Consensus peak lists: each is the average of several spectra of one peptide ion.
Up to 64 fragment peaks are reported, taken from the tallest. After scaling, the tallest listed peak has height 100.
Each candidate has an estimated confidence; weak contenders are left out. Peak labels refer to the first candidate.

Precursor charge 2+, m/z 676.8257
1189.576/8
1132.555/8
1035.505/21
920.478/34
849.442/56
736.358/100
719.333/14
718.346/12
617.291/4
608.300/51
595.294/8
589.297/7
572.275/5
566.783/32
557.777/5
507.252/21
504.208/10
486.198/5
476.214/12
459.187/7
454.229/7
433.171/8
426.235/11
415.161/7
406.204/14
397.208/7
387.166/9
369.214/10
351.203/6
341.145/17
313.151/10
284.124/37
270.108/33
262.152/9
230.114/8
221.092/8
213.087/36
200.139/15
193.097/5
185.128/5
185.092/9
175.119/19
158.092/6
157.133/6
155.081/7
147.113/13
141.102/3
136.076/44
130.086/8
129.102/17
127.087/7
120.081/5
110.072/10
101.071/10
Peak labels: 175.119 -> y1 +R | 262.152 -> y2 +S | 406.204 -> y4 +GS | 507.252 -> y5 +T | 608.300 -> y6 +T | 736.358 -> y7 +Q | 849.442 -> y8 +I | 920.478 -> y9 +A | 1035.505 -> y10 +D | 1132.555 -> y11 +P | 566.783 -> y11++ | 1189.576 -> y12 +G | 595.294 -> y12++ | 221.092 -> b2 +YG | 433.171 -> b4 +PD | 504.208 -> b5 +A | 617.291 -> b6 +I | 158.092 -> y1-NH3 | 718.346 -> y7-H2O | 719.333 -> y7-NH3 | 557.777 -> y11-H2O++ | 415.161 -> b4-H2O | 486.198 -> b5-H2O | 193.097 -> a2 | 476.214 -> a5 | 589.297 -> a6 | 127.087 -> internal-GP-CO | 155.081 -> internal-GP | 157.133 -> internal-AI-CO | 185.092 -> internal-PD-CO | 185.128 -> internal-AI | 213.087 -> internal-PD | 230.114 -> internal-QT | 270.108 -> internal-GPD | 284.124 -> internal-PDA | 341.145 -> internal-GPDA | 397.208 -> internal-PDAI | 101.071 -> imm. Q | 136.076 -> imm. Y
Putative IDs: {"YGPDAIQTTGSSR": 0.99}
Chemical formula: C56H89N17O22; Explained intensity: 84%; Bond coverage: 11 of 12; Protein: Formate dehydrogenase H (fdhF, P07658); Location: 98-110; Protein's organism: Escherichia coli; Stretches of unproven order: G10-S11

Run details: Species: Escherichia coli. The peptide ions were fragmented by HCD.